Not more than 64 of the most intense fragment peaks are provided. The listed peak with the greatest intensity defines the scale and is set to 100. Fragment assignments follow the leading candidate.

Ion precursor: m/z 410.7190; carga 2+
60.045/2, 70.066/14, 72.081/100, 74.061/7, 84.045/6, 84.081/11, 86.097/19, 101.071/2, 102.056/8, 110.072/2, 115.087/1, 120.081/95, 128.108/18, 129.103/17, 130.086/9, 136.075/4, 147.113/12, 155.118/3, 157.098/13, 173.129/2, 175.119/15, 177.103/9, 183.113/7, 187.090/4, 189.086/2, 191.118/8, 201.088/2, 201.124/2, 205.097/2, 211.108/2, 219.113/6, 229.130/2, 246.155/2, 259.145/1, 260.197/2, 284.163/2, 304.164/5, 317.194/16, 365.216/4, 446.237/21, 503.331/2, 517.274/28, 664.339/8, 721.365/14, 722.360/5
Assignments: 72.081 = immonium V, 84.045 = immonium E-H2O, 102.056 = immonium E, 120.081 = immonium F, 129.103 = a2, 157.098 = b2, 175.119 = y1, 177.103 = internal GF-CO, 191.118 = internal FA-CO, 201.088 = internal AE, 205.097 = internal GF, 219.113 = internal FA, 229.130 = y2-NH3, 246.155 = y2, 304.164 = b3, 317.194 = y3, 446.237 = y4, 517.274 = y5, 664.339 = y6, 721.365 = y7
Leading candidate: VGFAEAAR
Confidence: 99%
Modified residues: none; Chemical formula: C36H57N11O11; Monoisotopic mass: 819.4239 Da; Precursor error: -0.6 ppm; Explained intensity: 73%; Backbone bonds with an ion: 7 of 7; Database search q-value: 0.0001; Taxon: Homo sapiens; Observed mass: 819.423 Da

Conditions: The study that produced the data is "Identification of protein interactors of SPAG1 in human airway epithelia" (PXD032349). The biological material was derived from Homo sapiens. Proteolysis was carried out with trypsin. MS instrument: Q Exactive HF | fragmentation: HCD.